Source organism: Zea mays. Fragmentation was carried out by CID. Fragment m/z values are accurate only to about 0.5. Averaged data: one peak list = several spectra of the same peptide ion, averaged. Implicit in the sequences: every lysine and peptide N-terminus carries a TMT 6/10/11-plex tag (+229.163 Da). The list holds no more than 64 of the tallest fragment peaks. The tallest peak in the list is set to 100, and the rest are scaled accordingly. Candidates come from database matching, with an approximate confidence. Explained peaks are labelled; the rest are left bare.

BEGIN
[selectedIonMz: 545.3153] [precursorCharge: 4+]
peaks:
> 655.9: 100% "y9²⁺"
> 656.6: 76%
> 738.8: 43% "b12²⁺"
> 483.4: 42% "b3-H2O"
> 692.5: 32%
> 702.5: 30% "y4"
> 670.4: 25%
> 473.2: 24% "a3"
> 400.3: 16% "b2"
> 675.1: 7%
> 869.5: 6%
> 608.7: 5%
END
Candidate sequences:
- VATPAQAQEVHDGLRK (low)